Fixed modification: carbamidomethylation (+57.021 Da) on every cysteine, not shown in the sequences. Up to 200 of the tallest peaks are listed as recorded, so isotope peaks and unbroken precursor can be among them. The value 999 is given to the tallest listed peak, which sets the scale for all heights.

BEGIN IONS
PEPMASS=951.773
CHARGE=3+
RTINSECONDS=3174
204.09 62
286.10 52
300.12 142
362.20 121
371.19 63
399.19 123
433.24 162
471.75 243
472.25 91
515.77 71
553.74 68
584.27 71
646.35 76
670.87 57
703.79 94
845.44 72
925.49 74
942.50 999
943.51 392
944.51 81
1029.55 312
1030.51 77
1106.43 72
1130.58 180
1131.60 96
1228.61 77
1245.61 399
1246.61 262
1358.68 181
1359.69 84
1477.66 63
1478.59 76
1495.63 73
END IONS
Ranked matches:
* ETSVGQSSSNESSSGAIDTSPAQNVAGGTK (90%)
Formula: C112H185N35O52 | Calculated mass: 2852.2908 Da | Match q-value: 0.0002 | Protein match: PPM-type phosphatase domain-containing protein (RvY_17931-1, A0A1D1W5V6) | Protein positions: 951-980 | Species: Ramazzottius varieornatus | Residues whose order the peaks leave open: E1-A16, A22-Q23, N24-V25, G27-K30
Annotation:
300.12,b(3)-H2O+
362.20,y(4)+
399.19,b(4)-H2O+
433.24,y(5)+
471.75,y(10)++
472.25,y(10)++ 13C
584.27,b(6)-H2O+
646.35,y(7)+
845.44,y(9)+
925.49,y(10)-NH3+
942.50,y(10)+
943.51,y(10)+ 13C
944.51,y(10)+ 13C2
1029.55,y(11)+
1130.58,y(12)+
1228.61,y(13)-NH3+
1245.61,y(13)+
1246.61,y(13)+ 13C
1358.68,y(14)+
1359.69,y(14)+ 13C
1478.59,b(16)-NH3+
1495.63,b(16)+

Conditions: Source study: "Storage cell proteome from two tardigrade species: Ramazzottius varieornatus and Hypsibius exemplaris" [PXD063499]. Organisms in this study: Ramazzottius varieornatus and Hypsibius exemplaris. Experimental condition: material: storage cells; treatment: starved 48 h. The proteins had been digested by trypsin. Instrument = Orbitrap Exploris 480; fragmentation = HCD.